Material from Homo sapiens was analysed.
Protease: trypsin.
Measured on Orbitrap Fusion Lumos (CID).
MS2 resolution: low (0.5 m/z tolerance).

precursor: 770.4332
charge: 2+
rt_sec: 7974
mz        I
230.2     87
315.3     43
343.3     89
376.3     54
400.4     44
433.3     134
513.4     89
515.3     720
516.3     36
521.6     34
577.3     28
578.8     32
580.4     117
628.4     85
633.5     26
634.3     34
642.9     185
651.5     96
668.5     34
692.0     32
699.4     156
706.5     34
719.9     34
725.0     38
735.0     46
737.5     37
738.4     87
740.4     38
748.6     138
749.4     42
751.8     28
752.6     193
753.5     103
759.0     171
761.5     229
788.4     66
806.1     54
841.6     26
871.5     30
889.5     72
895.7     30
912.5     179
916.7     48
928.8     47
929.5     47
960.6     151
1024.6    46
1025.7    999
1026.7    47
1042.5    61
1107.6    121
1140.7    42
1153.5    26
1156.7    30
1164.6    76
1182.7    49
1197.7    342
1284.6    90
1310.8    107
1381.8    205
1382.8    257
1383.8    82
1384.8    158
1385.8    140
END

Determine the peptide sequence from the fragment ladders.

With m/z 770.4332 and charge 2+, the precursor has a neutral mass of 1538.852 Da.

y series from the C-terminal end, starting value H2O + H+ (19.018):
y1 376.3: +357.3 = K(+229.16)
y2 433.3: +57.0 = G
y3 580.4: +147.1 = F
y4 651.5: +71.1 = A
y5 752.6: +101.1 = T
y6 912.5: +159.9 = C(+57.02)
y7 1025.7: +113.2 = L/I
y8 1140.7: +115.0 = D
y9 1197.7: +57.0 = G
From the last y ion to the whole peptide (MH+): 342.2 = L/I with the terminal +229.16

Take a proton (1.007) as the start and read the b series from the N-terminus:
b1 343.3: +342.3 = L/I with the terminal +229.16
b2 400.4: +57.1 = G
b3 515.3: +114.9 = D
b4 628.4: +113.1 = L/I
b5 788.4: +160.0 = C(+57.02)
b6 889.5: +101.1 = T
b7 960.6: +71.1 = A
b8 1107.6: +147.0 = F
b9 1164.6: +57.0 = G
Delta mass, final b ion to full peptide (MH+ minus water): 357.2 = K(+229.16)

Peptide match [+229.1629]-IGDLC[+57.0215]TAFGK[+229.1629]; calc. mass 1538.853 Da. Caveat: nothing in these steps tells L from I.

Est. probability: 99%
Peak identities: 315.3 is a1, 343.3 is b1, 376.3 is y1, 400.4 is b2, 433.3 is y2, 513.4 is y7 2+, 515.3 is b3, 516.3 is b3 iso1, 580.4 is y3, 628.4 is b4, 651.5 is y4, 752.6 is y5, 753.5 is y5 iso1, 761.5 is precursor-H2O 2+, 788.4 is b5, 871.5 is b6-H2O, 889.5 is b6, 912.5 is y6, 960.6 is b7, 1025.7 is y7, 1026.7 is y7 iso1, 1107.6 is b8, 1140.7 is y8, 1164.6 is b9, 1197.7 is y9